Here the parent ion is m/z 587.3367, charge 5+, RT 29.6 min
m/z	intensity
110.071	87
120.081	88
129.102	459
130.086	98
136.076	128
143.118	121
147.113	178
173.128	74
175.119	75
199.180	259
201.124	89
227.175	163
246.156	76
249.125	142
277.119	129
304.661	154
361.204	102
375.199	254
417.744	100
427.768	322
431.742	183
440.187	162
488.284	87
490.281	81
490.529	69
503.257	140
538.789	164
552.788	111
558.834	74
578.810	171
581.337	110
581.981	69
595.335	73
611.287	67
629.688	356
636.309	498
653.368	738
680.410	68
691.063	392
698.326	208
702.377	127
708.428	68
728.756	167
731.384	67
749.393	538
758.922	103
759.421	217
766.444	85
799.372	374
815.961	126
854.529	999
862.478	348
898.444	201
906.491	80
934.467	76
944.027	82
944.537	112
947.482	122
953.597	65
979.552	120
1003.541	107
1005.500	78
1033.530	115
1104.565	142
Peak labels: 147.113 y1, 488.284 y4, 854.529 y7, 427.768 y7²⁺, 953.597 y8, 558.834 y9²⁺, 944.027 y17²⁺, 629.688 y17³⁺, 979.552 y18²⁺, 653.368 y18³⁺, 691.063 y19³⁺, 728.756 y20³⁺, 440.187 b4, 636.309 b6, 749.393 b7, 375.199 b7²⁺, 862.478 b8, 431.742 b8²⁺, 129.102 y1-H2O, 130.086 y1-NH3, 731.384 b7-H2O, 199.180 int. IL-CO, 227.175 int. IL, 595.335 int. PLRPM, 110.071 immonium H, 136.076 immonium Y, 944.537 y17²⁺ isotope
Putative IDs:
1. SQHSPVILIAGGKDKGLDYVPLRPMLK (high)
Precursor error: +3.5 ppm; Intensity explained: 61%; Backbone bonds with an ion: 11 of 26; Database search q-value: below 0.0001; Protein: UDP-N-acetylmuramoylalanine--D-glutamate ligase (murD, B2UPV8); Measured neutral mass: 2931.647 Da; Order taken from the database: S1-S4, P5-V6, G11-D18, P21-R23, P24-L26

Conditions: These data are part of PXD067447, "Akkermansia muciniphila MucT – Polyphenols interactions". The specimen is from Akkermansia muciniphila ATCC BAA-835. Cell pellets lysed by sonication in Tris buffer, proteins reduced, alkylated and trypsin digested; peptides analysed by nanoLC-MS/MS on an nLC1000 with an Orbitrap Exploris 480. Digestion enzyme: trypsin. Peptides were fragmented with HCD and the spectra were recorded on Orbitrap Exploris 480.